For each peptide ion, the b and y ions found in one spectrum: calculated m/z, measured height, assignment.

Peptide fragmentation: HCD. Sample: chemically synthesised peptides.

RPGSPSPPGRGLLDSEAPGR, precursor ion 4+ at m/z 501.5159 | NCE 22
165.100 ; intensité 159 <y3^2+>,
175.119 ; intensité 16 <y1>,
200.619 ; intensité 63 <y4^2+>,
232.140 ; intensité 32 <y2>,
248.137 ; intensité 48 <b5^2+>,
254.161 ; intensité 32 <b2>,
291.653 ; intensité 175 <b6^2+>,
308.656 ; intensité 63 <y6^2+>,
329.193 ; intensité 635 <y3>,
340.180 ; intensité 63 <b7^2+>,
366.170 ; intensité 16 <y7^2+>,
398.215 ; intensité 127 <b4>,
400.230 ; intensité 413 <y4>,
463.253 ; intensité 32 <b14^3+>,
474.588 ; intensité 1000 <y14^3+>,
492.264 ; intensité 95 <b15^3+>,
495.267 ; intensité 79 <b5>,
529.273 ; intensité 190 <y5>,
535.278 ; intensité 32 <b16^3+>,
535.950 ; intensité 32 <y16^3+>,
580.320 ; intensité 79 <b12^2+>,
582.299 ; intensité 762 <b6>,
591.308 ; intensité 48 <b18^3+>,
610.315 ; intensité 48 <b19^3+>,
614.326 ; intensité 32 <y12^2+>,
616.305 ; intensité 127 <y6>,
636.862 ; intensité 143 <b13^2+>,
662.852 ; intensité 873 <y13^2+>,
694.376 ; intensité 428 <b14^2+>,
711.378 ; intensité 698 <y14^2+>,
731.332 ; intensité 32 <y7>,
737.892 ; intensité 222 <b15^2+>,
754.894 ; intensité 48 <y15^2+>,
802.413 ; intensité 428 <b16^2+>,
803.421 ; intensité 159 <y16^2+>,
837.932 ; intensité 95 <b17^2+>

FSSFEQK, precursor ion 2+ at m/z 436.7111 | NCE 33
147.113 ; intensité 1000 <y1>,
235.108 ; intensité 480 <b2>,
275.171 ; intensité 420 <y2>,
404.214 ; intensité 170 <y3>,
551.282 ; intensité 320 <y4>,
638.314 ; intensité 700 <y5>,
725.346 ; intensité 970 <y6>

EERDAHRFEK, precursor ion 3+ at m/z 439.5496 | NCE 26
147.113 ; intensité 370 <y1>,
358.696 ; intensité 160 <y5^2+>,
394.214 ; intensité 1000 <y6^2+>,
415.194 ; intensité 150 <b3>,
447.712 ; intensité 60 <b7^2+>,
451.728 ; intensité 50 <y7^2+>,
521.247 ; intensité 180 <b8^2+>,
530.221 ; intensité 550 <b4>,
579.325 ; intensité 140 <y4>,
585.768 ; intensité 990 <b9^2+>,
601.258 ; intensité 60 <b5>